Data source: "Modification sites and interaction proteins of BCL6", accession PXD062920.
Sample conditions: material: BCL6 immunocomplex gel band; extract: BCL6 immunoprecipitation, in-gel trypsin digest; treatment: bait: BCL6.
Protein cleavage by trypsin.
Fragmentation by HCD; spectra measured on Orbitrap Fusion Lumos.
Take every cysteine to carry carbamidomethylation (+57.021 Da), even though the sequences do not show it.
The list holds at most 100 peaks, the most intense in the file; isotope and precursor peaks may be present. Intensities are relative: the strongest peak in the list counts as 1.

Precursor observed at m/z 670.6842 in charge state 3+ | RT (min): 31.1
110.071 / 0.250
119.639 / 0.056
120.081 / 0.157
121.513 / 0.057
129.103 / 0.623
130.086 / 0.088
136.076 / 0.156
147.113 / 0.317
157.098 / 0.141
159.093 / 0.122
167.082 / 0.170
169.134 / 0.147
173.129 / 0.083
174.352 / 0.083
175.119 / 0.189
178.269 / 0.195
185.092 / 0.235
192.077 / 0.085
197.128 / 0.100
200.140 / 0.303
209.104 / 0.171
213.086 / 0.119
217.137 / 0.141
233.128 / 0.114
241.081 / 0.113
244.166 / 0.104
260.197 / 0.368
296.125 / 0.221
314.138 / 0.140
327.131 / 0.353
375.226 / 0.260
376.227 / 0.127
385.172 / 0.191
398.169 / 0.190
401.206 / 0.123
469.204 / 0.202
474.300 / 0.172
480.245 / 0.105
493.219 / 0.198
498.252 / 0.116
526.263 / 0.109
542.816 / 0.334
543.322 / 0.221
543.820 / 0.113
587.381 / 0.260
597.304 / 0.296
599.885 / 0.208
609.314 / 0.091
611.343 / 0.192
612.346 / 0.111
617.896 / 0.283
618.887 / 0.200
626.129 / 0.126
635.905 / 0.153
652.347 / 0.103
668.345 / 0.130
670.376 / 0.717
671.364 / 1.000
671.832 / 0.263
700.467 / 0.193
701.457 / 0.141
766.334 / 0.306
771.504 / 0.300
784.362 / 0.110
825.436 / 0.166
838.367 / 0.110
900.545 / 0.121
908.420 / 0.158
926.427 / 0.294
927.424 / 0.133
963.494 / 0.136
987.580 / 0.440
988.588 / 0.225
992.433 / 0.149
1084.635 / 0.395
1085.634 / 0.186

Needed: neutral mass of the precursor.
The value is 2009.031 Da, the product of (m/z − 1.00728) and 3.

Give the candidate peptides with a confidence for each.
EEAKPGGDAAPSEALLVDIK
P(correct): 99%

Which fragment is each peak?
| m/z | ion |
|---|---|
| 147.113 | y1 |
| 260.197 | y2 |
| 375.226 | y3 |
| 474.300 | y4 |
| 587.381 | y5 |
| 700.467 | y6 |
| 771.504 | y7 |
| 900.545 | y8 |
| 987.580 | y9 |
| 1084.635 | y10 |
| 542.816 | y10++ |
| 784.362 | b8 |
| 926.427 | b10 |
| 129.103 | y1-H2O |
| 130.086 | y1-NH3 |
| 241.081 | b2-H2O |
| 766.334 | b8-H2O |
| 838.367 | b9-NH3 |
| 908.420 | b10-H2O |
| 296.125 | PSE-H2O internal |
| 314.138 | PSE internal |
| 327.131 | PGGD internal |
| 385.172 | APSE internal |
| 398.169 | PGGDA internal |
| 401.206 | SEAL internal |
| 469.204 | PGGDAA internal |
| 611.343 | PSEALL internal |
| 376.227 | y3 isotope |
| 543.322 | y10++ isotope |
| 543.820 | y10++ 2nd isotope |
| 612.346 | PSEALL internal isotope |
| 927.424 | b10 isotope |
| 988.588 | y9 isotope |
| 1085.634 | y10 isotope |

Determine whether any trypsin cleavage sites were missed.
There are none.

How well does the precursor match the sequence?
Calculation gives m/z 670.6845, hence an error of -0.5 ppm.